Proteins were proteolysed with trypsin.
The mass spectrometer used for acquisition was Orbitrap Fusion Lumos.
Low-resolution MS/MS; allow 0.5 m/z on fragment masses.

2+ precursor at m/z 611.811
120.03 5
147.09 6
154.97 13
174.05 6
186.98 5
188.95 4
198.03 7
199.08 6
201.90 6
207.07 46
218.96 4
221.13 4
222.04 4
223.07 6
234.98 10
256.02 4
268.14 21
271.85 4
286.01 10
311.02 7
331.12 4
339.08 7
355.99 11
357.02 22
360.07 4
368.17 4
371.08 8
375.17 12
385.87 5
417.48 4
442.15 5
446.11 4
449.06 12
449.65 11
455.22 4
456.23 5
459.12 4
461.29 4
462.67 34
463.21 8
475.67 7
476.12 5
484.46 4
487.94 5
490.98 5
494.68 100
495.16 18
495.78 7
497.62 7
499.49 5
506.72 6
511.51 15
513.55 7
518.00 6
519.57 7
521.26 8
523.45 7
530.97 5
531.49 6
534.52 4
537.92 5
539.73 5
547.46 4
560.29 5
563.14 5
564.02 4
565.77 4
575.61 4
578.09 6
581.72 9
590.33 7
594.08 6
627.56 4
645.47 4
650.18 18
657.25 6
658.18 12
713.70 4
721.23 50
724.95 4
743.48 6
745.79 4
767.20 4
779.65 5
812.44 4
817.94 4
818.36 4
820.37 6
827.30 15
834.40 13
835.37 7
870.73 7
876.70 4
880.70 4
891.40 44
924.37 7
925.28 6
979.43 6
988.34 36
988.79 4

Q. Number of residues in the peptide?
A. 12 residues.

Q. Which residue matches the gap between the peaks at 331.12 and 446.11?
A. With a residue mass of 115.03, aspartate (D) matches the gap of 114.99.

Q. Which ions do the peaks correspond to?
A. 147.09: y1+ +K, 331.12: y3+ +LA, 446.11: y4+ +D, 650.18: y6+ +GM[Oxidation], 721.23: y7+ +A, 834.40: y8+ +L, 891.40: y9+ +G, 988.34: y10+ +P, 494.68: y10++, 234.98: b2+ +SF, 371.08: b4-H2O+, 207.07: a2+, 120.03: F immonium, 835.37: y8+ isotope

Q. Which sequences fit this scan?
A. SFPGLAGM[Oxidation]DLAK [0.99]

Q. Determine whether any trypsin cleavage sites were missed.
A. None present.